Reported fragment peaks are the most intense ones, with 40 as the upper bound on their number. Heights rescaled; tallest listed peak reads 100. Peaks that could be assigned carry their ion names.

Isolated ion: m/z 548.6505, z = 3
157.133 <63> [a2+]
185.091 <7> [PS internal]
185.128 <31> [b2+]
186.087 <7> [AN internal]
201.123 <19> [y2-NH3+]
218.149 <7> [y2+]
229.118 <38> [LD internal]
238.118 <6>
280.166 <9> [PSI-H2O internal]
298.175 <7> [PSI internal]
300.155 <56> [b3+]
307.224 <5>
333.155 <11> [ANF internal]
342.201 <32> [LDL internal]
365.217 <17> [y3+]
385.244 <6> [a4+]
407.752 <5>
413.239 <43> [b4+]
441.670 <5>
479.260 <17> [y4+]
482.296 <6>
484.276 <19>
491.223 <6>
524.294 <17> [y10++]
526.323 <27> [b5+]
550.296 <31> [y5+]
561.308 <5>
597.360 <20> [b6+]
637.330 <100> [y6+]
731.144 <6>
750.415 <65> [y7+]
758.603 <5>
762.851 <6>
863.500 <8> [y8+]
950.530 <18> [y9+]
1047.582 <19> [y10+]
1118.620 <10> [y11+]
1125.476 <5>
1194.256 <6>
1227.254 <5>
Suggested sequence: ALDLIAPSILSANFAK
Reliability: secure
Close rivals: none
Mods: none | Calculated monoisotopic mass: 1642.9294 Da | Intensity explained: 88% | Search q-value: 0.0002 | Protein: Ribulose-phosphate 3-epimerase (rpe, A0A2K8UCW4) | Residues: 2-17 | Protein's organism: Candidatus Thiodictyon | Measured neutral mass: 1642.930 Da

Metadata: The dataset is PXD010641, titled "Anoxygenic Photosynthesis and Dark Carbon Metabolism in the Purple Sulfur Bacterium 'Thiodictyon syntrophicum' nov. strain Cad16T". The sample analysed here came from Candidatus Thiodictyon syntrophicum str. Cad16. Recorded for this sample: strain: Cad16T; genome: GCA_002813775.1; material: cells from in situ dialysis bag culture; medium: autotrophic Pfennig's medium II; setting: Lake Cadagno chemocline, in situ. Enzyme used for proteolysis: trypsin. Acquired on Q Exactive with HCD.